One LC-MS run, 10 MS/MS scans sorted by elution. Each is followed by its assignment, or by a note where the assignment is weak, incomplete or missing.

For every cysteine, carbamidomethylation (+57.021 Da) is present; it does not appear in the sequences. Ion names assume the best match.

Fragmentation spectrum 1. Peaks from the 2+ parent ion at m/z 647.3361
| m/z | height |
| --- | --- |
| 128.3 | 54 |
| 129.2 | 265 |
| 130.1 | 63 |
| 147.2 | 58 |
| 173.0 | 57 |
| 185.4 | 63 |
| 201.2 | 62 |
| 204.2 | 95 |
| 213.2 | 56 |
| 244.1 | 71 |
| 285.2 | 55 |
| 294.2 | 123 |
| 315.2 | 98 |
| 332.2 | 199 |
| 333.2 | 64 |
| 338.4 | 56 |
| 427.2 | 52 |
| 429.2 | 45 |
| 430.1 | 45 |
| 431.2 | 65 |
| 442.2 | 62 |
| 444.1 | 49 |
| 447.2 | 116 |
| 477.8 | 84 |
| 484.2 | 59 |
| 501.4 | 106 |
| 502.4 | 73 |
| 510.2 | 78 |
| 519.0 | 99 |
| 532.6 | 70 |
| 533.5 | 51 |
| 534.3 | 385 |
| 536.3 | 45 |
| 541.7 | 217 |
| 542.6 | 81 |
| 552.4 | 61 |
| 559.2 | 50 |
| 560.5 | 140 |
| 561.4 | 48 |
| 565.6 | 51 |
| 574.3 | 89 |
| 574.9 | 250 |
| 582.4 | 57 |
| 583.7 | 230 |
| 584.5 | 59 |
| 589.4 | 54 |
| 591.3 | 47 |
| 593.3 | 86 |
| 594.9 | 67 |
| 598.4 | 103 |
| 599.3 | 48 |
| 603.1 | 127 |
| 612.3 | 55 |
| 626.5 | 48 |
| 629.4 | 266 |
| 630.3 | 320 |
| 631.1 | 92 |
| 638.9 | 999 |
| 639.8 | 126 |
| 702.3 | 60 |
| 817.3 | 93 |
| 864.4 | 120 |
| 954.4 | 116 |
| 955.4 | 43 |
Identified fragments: no ion series assigned
Top candidate: unidentified

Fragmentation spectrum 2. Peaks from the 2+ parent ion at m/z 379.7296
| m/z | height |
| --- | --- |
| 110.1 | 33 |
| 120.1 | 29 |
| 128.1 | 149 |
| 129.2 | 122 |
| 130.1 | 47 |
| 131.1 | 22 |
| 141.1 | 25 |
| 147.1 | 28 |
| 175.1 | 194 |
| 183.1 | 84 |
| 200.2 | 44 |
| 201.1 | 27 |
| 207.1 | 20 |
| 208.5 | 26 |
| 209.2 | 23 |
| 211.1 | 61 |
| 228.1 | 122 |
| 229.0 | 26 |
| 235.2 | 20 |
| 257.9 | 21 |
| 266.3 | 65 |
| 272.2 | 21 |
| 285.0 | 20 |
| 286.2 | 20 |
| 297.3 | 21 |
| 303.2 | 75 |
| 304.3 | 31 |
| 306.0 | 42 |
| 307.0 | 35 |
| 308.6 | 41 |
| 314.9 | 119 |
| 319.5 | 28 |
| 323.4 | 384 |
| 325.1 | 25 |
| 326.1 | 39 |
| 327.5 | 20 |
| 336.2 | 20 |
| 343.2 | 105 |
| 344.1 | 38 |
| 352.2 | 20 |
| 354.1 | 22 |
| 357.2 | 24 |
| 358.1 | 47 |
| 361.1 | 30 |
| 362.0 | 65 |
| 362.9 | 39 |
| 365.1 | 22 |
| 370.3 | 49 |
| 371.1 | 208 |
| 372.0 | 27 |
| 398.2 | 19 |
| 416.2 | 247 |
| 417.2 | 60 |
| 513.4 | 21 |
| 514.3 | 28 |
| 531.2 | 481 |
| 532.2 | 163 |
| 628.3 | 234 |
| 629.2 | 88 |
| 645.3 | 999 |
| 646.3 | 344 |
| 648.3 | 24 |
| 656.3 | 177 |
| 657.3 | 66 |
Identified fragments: no ion series assigned
Top candidate: no reliable match

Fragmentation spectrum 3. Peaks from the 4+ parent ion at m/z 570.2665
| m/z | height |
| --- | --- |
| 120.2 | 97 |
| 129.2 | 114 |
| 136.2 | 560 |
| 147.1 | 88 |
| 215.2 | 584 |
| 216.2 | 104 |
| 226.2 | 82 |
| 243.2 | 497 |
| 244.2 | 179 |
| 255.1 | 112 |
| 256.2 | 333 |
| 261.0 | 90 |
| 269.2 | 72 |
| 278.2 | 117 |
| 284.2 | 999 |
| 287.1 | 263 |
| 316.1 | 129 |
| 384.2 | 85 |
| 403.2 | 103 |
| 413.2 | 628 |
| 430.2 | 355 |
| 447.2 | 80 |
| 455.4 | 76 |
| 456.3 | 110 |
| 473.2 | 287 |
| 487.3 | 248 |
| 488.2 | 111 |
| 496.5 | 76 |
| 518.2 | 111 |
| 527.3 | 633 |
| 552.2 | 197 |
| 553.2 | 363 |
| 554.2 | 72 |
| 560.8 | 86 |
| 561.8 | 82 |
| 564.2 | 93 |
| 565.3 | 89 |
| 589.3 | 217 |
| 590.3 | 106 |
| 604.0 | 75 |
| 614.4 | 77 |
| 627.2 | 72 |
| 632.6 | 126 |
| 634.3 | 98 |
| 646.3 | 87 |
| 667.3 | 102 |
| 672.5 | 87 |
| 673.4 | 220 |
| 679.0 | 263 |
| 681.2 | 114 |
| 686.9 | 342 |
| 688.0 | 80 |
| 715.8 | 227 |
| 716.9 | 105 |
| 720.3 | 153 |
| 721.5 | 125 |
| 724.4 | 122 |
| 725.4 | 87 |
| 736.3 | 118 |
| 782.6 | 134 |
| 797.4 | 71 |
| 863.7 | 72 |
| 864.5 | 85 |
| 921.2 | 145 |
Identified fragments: no ion series assigned
Top candidate: unidentified

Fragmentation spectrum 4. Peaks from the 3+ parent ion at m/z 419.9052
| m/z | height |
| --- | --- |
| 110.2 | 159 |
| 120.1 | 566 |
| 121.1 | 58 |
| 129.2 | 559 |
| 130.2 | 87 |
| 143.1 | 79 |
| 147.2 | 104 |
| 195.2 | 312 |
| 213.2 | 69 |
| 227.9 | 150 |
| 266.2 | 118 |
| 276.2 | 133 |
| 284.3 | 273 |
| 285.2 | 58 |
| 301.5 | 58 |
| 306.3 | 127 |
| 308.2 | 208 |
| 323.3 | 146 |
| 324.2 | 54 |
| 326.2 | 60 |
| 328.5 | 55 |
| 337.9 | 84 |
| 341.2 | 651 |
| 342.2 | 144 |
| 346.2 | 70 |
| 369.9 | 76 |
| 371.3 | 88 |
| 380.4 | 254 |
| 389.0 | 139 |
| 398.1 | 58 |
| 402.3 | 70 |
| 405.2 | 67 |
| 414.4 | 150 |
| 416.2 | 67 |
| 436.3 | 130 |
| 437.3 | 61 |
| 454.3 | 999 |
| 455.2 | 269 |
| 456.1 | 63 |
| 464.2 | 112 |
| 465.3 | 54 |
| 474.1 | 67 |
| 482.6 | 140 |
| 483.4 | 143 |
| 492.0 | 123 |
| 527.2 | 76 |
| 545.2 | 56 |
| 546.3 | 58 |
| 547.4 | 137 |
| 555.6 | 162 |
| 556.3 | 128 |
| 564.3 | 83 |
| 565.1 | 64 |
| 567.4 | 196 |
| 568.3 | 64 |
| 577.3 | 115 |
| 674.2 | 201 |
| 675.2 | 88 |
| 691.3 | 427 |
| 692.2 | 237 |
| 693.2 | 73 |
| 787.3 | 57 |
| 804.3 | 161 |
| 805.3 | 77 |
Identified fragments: no ion series assigned
Top candidate: unknown

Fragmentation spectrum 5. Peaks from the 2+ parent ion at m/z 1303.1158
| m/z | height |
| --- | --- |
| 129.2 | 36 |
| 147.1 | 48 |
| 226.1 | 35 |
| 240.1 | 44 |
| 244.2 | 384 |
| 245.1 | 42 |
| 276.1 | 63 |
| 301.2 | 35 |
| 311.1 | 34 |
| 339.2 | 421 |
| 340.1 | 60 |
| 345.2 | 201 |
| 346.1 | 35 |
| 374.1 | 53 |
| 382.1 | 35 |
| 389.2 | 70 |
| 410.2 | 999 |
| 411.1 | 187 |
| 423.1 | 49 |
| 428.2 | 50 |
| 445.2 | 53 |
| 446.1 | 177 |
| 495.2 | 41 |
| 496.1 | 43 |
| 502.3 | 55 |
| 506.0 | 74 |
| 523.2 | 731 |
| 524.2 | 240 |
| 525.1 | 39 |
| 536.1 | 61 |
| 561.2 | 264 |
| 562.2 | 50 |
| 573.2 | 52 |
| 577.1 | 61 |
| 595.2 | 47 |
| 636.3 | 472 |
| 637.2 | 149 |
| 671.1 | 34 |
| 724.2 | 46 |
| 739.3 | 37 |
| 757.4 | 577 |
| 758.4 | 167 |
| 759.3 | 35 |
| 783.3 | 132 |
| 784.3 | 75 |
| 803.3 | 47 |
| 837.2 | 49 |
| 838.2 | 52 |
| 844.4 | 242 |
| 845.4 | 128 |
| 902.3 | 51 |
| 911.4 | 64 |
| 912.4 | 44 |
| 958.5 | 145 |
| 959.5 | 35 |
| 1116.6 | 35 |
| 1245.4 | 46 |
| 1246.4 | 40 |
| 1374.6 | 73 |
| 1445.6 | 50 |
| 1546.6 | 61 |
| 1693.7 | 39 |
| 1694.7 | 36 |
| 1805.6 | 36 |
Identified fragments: no ion series assigned
Top candidate: no reliable match

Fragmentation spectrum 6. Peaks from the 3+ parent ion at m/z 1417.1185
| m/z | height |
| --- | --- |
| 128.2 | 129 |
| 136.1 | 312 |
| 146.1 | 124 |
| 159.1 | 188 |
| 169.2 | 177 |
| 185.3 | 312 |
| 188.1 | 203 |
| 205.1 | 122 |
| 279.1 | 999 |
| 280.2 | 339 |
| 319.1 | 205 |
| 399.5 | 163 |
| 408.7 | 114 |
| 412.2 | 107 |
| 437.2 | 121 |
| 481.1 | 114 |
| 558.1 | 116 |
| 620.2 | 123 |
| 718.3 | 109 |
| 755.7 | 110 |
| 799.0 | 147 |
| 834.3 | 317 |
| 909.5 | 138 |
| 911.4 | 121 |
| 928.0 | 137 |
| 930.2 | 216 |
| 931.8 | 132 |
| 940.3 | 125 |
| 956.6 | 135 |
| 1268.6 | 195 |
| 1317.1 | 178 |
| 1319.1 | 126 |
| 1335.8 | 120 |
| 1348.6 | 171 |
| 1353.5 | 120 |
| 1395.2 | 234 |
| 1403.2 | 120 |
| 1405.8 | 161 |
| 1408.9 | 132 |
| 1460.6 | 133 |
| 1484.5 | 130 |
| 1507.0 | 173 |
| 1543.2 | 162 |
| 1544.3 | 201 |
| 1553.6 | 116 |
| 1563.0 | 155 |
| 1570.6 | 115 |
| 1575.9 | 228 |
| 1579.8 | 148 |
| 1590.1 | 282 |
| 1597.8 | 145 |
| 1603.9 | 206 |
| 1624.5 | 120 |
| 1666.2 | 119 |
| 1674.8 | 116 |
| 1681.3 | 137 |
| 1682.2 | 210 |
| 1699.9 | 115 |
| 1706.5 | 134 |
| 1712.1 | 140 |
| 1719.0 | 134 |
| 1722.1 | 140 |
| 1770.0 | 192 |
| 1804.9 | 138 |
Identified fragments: no ion series assigned
Top candidate: unidentified

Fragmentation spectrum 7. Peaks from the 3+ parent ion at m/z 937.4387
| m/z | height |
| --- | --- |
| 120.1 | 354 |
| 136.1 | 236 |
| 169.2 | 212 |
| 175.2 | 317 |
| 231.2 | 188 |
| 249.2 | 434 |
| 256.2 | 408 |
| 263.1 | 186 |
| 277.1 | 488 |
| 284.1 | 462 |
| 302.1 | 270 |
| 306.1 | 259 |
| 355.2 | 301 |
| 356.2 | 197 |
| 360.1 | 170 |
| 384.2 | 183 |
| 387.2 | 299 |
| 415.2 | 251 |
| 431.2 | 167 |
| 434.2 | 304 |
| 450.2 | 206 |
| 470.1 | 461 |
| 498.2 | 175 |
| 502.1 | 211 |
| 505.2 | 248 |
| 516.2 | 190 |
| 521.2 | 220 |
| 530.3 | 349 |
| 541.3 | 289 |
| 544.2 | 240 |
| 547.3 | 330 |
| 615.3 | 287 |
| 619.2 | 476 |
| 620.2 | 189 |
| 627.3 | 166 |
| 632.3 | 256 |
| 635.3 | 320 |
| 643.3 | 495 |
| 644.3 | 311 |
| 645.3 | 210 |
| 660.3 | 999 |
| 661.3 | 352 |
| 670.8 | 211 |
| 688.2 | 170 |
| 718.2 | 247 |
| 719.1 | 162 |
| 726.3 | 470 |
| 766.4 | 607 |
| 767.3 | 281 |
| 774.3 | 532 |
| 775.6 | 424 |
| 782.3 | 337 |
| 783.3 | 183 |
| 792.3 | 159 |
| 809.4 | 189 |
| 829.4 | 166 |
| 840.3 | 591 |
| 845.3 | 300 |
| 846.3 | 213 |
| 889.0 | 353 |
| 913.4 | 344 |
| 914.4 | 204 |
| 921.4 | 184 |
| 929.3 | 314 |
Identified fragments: b6 at 660.3 | y6 at 766.4 | b2 at 277.1 | y5 at 619.2 | a2 at 249.2 | imm. F at 120.1 | b6+i at 661.3 | b5-NH3 at 530.3 | y7 at 913.4 | b5 at 547.3 | y1 at 175.2 | y3 at 434.2 | y6+i at 767.3 | y2 at 306.1 | a6 at 632.3 | b4-H2O at 415.2 | y4 at 505.2 | imm. Y at 136.1 | y7+i at 914.4 | b15-H2O²⁺ or y13-H2O²⁺ at 809.4 | y5+i at 620.2
Top candidate: LYVGNIPFGITEEAMM[+15.9949]DFFNAQMR 50%; alternatively LYVGNIPFGITEEAM[+15.9949]MDFFNAQMR 40%
The fragments leave the site open.

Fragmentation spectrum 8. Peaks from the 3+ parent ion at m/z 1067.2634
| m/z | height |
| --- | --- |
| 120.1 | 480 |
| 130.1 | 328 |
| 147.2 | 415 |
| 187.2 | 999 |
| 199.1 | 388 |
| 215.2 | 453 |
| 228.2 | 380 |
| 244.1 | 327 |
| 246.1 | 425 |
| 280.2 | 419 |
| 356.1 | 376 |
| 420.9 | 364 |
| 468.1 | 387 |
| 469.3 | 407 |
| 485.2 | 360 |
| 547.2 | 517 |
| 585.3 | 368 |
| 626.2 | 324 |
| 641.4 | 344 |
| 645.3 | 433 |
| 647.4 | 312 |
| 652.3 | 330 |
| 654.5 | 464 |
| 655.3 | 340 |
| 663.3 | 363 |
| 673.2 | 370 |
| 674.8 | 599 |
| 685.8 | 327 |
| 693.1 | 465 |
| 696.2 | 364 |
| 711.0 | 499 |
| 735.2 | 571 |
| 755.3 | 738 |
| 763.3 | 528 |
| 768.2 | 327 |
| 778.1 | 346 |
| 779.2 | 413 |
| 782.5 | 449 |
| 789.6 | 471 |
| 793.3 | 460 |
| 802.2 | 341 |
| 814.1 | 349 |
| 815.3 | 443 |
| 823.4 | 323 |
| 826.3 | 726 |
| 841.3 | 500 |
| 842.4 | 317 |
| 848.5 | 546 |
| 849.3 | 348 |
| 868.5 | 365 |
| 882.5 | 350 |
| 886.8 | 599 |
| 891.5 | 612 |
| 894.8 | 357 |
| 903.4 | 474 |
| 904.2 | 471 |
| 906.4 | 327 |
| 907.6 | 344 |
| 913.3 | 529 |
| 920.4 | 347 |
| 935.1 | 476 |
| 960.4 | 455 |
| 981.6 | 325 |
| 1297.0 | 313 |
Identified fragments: no ion series assigned
Top candidate: none found

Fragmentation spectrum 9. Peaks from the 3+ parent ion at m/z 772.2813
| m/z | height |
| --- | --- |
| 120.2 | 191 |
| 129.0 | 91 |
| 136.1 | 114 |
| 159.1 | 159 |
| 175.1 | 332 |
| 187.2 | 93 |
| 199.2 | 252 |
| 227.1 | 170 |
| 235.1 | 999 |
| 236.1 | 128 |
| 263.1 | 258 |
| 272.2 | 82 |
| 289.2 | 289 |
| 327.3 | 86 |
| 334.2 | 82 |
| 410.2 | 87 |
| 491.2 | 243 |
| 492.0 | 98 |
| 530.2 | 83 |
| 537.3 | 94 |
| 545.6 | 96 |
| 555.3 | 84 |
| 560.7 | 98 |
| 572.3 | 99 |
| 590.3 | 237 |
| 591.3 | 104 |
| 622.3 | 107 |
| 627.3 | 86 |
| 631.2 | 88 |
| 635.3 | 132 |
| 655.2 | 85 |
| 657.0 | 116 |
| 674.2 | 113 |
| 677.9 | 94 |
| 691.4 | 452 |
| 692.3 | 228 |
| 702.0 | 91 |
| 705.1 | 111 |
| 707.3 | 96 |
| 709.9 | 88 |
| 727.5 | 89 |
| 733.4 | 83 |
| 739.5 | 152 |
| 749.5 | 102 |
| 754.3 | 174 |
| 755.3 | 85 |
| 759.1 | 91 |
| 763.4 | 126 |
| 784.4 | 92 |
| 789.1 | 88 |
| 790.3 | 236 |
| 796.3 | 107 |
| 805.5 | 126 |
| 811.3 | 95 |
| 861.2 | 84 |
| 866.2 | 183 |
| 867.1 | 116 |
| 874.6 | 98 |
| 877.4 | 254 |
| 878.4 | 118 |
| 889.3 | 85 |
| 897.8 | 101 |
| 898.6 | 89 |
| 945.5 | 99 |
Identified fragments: no ion series assigned
Top candidate: unassigned

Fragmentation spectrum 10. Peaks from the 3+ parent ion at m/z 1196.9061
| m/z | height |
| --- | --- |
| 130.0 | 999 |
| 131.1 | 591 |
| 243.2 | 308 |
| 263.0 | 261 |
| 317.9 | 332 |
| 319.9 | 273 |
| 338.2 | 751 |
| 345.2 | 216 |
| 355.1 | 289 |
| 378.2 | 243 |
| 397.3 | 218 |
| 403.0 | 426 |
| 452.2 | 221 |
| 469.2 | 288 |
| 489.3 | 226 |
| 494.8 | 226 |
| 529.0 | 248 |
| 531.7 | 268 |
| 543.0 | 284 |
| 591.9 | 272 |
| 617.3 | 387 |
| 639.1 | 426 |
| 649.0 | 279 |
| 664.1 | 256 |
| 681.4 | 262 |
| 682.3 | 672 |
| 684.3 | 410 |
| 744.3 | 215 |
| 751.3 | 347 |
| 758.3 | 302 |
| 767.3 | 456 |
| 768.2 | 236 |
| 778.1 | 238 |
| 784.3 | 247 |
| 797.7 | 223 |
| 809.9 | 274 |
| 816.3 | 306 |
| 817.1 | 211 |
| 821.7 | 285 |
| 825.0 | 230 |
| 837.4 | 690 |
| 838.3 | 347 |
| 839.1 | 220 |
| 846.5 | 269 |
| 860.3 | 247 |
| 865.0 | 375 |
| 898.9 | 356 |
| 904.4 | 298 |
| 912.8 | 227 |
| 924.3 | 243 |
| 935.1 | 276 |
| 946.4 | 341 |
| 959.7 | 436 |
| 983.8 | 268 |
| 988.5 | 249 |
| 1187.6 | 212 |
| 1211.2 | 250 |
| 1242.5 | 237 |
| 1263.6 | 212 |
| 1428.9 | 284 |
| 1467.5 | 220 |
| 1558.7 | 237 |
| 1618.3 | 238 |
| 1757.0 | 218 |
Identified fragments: no ion series assigned
Top candidate: no reliable match

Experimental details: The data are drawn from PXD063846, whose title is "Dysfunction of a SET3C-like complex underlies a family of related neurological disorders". The sample material stems from Mus musculus. Conditions of this sample: material: cells; treatment: bait: wild-type EGFP-ANKRD11. Protein digestion was performed with trypsin. Precursors were fragmented using HCD. Fragment masses are of low resolution, good to about 0.5 m/z.